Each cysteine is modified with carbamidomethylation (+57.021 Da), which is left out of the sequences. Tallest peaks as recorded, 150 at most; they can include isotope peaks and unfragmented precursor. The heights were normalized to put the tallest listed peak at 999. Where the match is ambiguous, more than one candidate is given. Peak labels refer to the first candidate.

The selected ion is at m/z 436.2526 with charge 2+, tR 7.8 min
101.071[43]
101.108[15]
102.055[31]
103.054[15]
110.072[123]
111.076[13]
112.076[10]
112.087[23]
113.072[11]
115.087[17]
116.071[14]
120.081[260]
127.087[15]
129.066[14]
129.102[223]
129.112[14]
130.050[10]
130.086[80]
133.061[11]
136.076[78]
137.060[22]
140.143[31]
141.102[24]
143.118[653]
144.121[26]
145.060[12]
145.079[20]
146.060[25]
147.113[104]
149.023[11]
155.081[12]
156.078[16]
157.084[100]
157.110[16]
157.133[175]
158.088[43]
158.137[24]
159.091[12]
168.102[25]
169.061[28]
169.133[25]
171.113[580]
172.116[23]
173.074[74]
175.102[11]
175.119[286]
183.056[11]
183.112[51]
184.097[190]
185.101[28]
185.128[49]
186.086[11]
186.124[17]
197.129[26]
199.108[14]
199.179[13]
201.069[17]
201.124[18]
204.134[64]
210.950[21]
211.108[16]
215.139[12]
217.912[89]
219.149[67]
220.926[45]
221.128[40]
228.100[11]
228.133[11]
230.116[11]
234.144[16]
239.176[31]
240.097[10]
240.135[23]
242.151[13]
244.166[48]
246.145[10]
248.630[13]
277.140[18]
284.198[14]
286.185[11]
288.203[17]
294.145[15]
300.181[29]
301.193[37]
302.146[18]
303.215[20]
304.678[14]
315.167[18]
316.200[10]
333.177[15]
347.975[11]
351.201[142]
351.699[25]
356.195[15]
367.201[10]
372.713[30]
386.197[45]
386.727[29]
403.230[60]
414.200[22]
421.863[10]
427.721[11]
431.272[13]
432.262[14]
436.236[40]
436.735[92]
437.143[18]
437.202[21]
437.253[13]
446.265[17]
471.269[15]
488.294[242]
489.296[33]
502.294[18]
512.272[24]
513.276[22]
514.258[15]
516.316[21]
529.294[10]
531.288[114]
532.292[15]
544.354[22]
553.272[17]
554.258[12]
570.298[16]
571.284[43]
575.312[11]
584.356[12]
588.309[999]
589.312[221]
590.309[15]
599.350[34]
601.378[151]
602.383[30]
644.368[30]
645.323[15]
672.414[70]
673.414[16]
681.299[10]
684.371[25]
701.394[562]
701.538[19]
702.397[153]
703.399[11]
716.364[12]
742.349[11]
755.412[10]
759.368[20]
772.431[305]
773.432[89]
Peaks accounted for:
y1 +R	175.119
y2 +K[+100.0160]	403.230
y3 +Q	531.288
y4 +G	588.309
y5 +I	701.394
y5++	351.201
y6 +A	772.431
b2 +VA	171.113
b3 +I	284.198
y1-H2O	157.110
y3-H2O	513.276
y3-NH3	514.258
y4-H2O	570.298
y4-NH3	571.284
y5-NH3	684.371
a2	143.118
internal AI-CO	157.133
internal AI	185.128
internal GQ	186.086
internal AIG	242.151
internal GQK[+100.0160]	414.200
Imm-Q	101.071
Imm-R-NH3	112.087
Imm-R	129.112
a2 isotope	144.121
internal AI-CO isotope	158.137
b2 isotope	172.116
y5++ isotope	351.699
y3 isotope	532.292
y4 isotope	589.312
y5 isotope	702.397
y5 2nd isotope	703.399
y6 isotope	773.432
Candidates:
1) VAIGQK[+100.0160]R | probable
Molecular formula: C37H66N12O12; Precursor mass error: -1.9 ppm; Cleavages seen: 6 of 6; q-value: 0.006; From protein: ATP synthase F(1) complex subunit alpha, mitochondrial (Atp5f1a, Q03265); Species: Mus musculus; Neutral mass: 870.491 Da; Order taken from the database: none

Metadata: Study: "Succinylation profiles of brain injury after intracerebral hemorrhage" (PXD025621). Material from Mus musculus was analysed. Conditions of this sample: strain: C57BL/6; material: brain tissue; treatment: sham (saline injection); time: 3 days after surgery; extract: succinyllysine-enriched peptides. Protein cleavage by trypsin. Which instrument and fragmentation? Q Exactive HF and HCD.